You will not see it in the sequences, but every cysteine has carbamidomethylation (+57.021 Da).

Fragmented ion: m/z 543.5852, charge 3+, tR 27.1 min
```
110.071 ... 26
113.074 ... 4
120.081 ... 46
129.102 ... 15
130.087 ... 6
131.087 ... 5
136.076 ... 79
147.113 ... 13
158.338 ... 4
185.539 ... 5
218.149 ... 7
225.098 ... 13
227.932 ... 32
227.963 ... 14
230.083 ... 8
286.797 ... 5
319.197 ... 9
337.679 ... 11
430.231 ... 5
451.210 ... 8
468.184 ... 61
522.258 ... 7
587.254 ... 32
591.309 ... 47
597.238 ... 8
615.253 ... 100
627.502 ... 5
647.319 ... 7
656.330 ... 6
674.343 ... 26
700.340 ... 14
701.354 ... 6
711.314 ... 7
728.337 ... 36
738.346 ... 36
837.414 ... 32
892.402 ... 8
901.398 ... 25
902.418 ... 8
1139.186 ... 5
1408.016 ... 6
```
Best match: HSENFLYM[Oxidation]GSQTAK
Estimated probability: 0.99
Explained intensity: 82%; Backbone bonds with an ion: 9 of 13; From protein: Glycine N-acyltransferase-like protein (LOC101711412, G5AP41); Location: 127-140; Organism: Heterocephalus glaber; Residues whose order the peaks leave open: H1-S2, E3-N4, G9-Q11
Fragment ions: 110.07 -> Imm-H | 120.08 -> Imm-F | 129.10 -> y1-H2O | 130.09 -> y1-NH3 | 136.08 -> Imm-Y | 147.11 -> y1 | 218.15 -> y2 | 225.10 -> b2 | 319.20 -> y3 | 430.23 -> y4-NH3 | 451.21 -> y8^2+ | 468.18 -> b4 | 587.25 -> a5 | 591.31 -> y6 | 597.24 -> b5-H2O | 615.25 -> b5 | 674.34 -> y7-CH4SO | 700.34 -> a6 | 711.31 -> b6-NH3 | 728.34 -> b6 | 738.35 -> y7 | 837.41 -> y8-CH4SO | 901.40 -> y8

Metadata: Species in the dataset: Mus musculus and Heterocephalus glaber. Recorded for this sample: extract: in-gel tryptic digest. The protein sample was treated with trypsin for digestion. Which instrument and fragmentation? Orbitrap Exploris 480 and HCD.